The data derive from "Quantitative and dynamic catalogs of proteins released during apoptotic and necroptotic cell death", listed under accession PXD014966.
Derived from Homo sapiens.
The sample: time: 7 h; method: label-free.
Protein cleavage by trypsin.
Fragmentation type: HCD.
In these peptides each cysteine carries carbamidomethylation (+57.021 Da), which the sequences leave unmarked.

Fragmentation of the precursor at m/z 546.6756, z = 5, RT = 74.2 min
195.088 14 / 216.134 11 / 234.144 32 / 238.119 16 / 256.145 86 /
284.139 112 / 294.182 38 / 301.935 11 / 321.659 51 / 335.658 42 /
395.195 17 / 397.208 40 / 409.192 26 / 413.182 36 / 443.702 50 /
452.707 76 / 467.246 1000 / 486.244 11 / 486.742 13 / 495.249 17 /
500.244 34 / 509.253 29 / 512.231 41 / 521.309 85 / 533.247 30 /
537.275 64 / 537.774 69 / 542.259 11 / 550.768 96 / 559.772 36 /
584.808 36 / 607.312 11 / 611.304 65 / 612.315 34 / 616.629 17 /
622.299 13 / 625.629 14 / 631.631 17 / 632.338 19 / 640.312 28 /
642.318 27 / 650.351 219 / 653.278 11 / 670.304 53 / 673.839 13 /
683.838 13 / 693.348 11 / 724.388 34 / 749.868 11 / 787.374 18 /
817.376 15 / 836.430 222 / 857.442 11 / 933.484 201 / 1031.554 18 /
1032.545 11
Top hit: DRFNHFSLTLNTN(+0.98)HGHILVDYSK (0.60); or DRFNHFSLTLN(+0.98)TNHGHILVDYSK (0.35)
Protein match: Glucose-6-phosphate isomerase (GPI, P06744)
Taxon: Homo sapiens
Assignments (first sequence):
216.134: y2-H2O
234.144: y2
335.658: b5^2
397.208: y3
409.192: b6^2
443.702: b7-H2O^2
452.707: b7^2
500.244: y13^3
509.253: b8^2
512.231: y4
533.247: b4
550.768: b9-H2O^2
559.772: b9^2
584.808: y10^2
607.312: b10-H2O^2
611.304: y5
631.631: b16^3
642.318: y11^2
653.278: b5-NH3
670.304: b5
683.838: y12-H2O^2
724.388: y6
749.868: y13^2
817.376: b6
1031.554: y9